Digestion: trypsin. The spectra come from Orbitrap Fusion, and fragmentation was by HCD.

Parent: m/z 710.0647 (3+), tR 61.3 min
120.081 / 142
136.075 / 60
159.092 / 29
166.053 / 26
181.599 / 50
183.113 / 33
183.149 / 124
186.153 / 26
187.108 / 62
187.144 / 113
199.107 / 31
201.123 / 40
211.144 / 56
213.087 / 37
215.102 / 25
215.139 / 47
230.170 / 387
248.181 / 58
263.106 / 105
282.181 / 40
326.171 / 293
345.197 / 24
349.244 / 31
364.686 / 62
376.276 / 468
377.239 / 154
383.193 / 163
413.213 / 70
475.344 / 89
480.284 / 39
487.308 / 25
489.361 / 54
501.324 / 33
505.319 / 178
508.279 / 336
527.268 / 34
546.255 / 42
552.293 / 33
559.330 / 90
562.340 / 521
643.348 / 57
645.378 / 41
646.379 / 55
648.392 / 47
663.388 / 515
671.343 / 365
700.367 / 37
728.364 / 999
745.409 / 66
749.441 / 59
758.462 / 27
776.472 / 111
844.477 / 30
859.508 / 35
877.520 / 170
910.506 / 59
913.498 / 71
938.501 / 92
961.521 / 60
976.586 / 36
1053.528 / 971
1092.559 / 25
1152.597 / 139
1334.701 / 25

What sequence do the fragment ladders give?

The precursor m/z of 710.0647 at charge 3+ translates to a neutral mass of 2127.172 Da.

Starting from water plus a proton (19.018), the y series reads from the C-terminus:
y1 376.276: +357.258 = K(+229.16)
y2 505.319: +129.043 = E
y3 562.340: +57.021 = G
y4 663.388: +101.048 = T
y5 776.472: +113.084 = L/I
y6 877.520: +101.048 = T
y7 976.586: +99.066 = V
From: last y ion; to: whole peptide (MH+); difference: 1151.59 = an open gap

The b ions, taken from the N-terminus, build up from a proton (1.007):
b1 377.239: +376.232 = F with the terminal +229.16
b2 508.279: +131.040 = M
b3 671.343: +163.064 = Y
b4 728.364: +57.021 = G
b6 938.501: +210.137 = perhaps L/I + P (order unknown)
b7 1053.528: +115.027 = D
b8 1152.597: +99.069 = V

These steps get as far as [TMT6plex]-FMYG[210.137 Da]DVVTLTGEK[TMT6plex], leaving the gaps open. L is written for L/I.

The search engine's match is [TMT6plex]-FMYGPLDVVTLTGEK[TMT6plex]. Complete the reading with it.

PL accounts for the 210.137 gap (calc. 210.137).
Peptide mass: 2127.169 Da (calculated).

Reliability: 0.99
Matched peaks: Imm-F at 120.081, Imm-Y at 136.075, int VT-H2O at 183.113, int PL-CO at 183.149, int DV-CO at 187.108, int TL-CO at 187.144, int VT at 201.123, int PL at 211.144, int DV at 215.102, int TL at 215.139, intact tag at 230.170, int PLD at 326.171, a1 at 349.244, y1 at 376.276, b1 at 377.239, int GPLD at 383.193, a2 at 480.284, y2-H2O at 487.308, y2 at 505.319, b2 at 508.279, y3 at 562.340, a3 at 643.348, y4-H2O at 645.378, y4 at 663.388, b3 at 671.343, a4 at 700.367, b4 at 728.364, y5-H2O at 758.462, y5 at 776.472, y6-H2O at 859.508, y6 at 877.520, a6 at 910.506, b6 at 938.501, y7 at 976.586, b7 at 1053.528, b8 at 1152.597, b10-H2O at 1334.701